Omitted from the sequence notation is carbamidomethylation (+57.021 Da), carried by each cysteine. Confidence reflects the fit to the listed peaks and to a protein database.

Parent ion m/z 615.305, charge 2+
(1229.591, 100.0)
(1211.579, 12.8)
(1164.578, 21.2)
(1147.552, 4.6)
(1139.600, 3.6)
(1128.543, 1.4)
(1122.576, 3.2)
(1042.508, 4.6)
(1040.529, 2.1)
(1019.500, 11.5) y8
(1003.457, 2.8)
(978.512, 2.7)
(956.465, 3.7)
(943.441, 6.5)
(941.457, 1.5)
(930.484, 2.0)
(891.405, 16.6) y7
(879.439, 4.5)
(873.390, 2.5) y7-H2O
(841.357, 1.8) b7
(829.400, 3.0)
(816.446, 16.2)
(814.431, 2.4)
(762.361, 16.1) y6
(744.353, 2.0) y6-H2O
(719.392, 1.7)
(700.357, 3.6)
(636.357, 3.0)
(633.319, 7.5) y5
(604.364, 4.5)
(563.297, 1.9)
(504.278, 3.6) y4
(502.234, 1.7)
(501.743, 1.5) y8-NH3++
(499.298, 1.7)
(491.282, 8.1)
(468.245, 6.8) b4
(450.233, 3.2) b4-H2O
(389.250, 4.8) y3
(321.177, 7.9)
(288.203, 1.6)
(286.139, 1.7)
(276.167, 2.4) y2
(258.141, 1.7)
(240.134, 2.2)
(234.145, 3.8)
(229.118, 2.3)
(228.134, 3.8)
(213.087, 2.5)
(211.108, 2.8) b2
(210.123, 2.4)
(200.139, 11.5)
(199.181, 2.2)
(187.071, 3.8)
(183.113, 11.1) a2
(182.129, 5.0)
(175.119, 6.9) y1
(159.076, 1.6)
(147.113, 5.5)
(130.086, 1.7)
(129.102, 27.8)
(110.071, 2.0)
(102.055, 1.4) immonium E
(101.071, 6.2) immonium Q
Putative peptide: (pyro)-QVKEEEDITR (very high)
PTMs: cyclisation to pyroglutamate on the N-terminus
Elemental formula: C51H84N14O21
Calculated monoisotopic mass: 1228.5935 Da
Explained intensity: 26%
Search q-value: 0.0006
Neutral mass: 1228.595 Da

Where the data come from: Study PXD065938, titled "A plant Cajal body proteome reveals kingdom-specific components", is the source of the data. Sample organism: Nicotiana benthamiana. Sample details: material: leaf nuclear fractions and isolated Cajal bodies; extract: fluorescence-activated sorted nuclei and particles, crosslink reversed; method: label-free, Orbitrap Exploris 480, top20 HCD; pooled peak list. Proteins were cut into peptides with trypsin. Note that fragments of known charge are reported as if singly charged.